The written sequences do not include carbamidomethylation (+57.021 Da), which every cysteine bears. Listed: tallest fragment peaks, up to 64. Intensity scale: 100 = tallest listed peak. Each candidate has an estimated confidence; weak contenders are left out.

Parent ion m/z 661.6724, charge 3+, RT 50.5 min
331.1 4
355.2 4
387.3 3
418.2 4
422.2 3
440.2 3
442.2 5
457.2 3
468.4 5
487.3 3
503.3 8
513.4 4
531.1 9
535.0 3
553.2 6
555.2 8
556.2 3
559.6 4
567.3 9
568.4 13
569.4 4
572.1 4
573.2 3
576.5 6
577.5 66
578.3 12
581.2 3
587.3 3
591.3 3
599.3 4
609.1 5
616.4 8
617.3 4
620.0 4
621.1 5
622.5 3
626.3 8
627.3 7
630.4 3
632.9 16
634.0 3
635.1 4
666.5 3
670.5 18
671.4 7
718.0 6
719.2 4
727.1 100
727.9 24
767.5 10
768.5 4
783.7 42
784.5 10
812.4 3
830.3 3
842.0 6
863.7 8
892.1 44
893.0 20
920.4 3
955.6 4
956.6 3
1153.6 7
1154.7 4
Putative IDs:
1. AEGCIIGEPTGMTVVIAHK	0.99
Mods: only the fixed ones; Molecular formula: C85H143N23O27S2; Calculated monoisotopic mass: 1981.9965 Da; Matched intensity: 61%; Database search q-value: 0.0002; Protein match: Acetylornithine deacetylase (TCDM_10814, V5B6I6); Observed mass: 1981.995 Da
What each peak is:
331.1 4 unassigned
355.2 4 y3
387.3 3 unassigned
418.2 4 b4
422.2 3 unassigned
440.2 3 unassigned
442.2 5 unassigned
457.2 3 unassigned
468.4 5 y4
487.3 3 unassigned
503.3 8 unassigned
513.4 4 unassigned
531.1 9 b5
535.0 3 unassigned
553.2 6 unassigned
555.2 8 unassigned
556.2 3 unassigned
559.6 4 unassigned
567.3 9 y5
568.4 13 y11-H2O++
569.4 4 unassigned
572.1 4 unassigned
573.2 3 unassigned
576.5 6 unassigned
577.5 66 y11++
578.3 12 unassigned
581.2 3 unassigned
587.3 3 unassigned
591.3 3 unassigned
599.3 4 unassigned
609.1 5 unassigned
616.4 8 unassigned
617.3 4 unassigned
620.0 4 unassigned
621.1 5 unassigned
622.5 3 unassigned
626.3 8 b6-H2O
627.3 7 unassigned
630.4 3 unassigned
632.9 16 y12-H2O++
634.0 3 unassigned
635.1 4 unassigned
666.5 3 y6
670.5 18 y13++
671.4 7 unassigned
718.0 6 unassigned
719.2 4 unassigned
727.1 100 y14++
727.9 24 unassigned
767.5 10 y7
768.5 4 y7 isotope
783.7 42 y15++
784.5 10 unassigned
812.4 3 unassigned
830.3 3 b8
842.0 6 unassigned
863.7 8 unassigned
892.1 44 y17++
893.0 20 unassigned
920.4 3 unassigned
955.6 4 y9
956.6 3 unassigned
1153.6 7 y11
1154.7 4 y11 isotope

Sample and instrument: The origin of the sample is Trypanosoma cruzi Dm28c. Sample details: strain: Dm28c; genotype: wild type. Proteolytic enzyme: trypsin. Tandem mass spectra were obtained on LTQ Orbitrap XL ETD. Expect fragment mass errors of up to 0.5 m/z.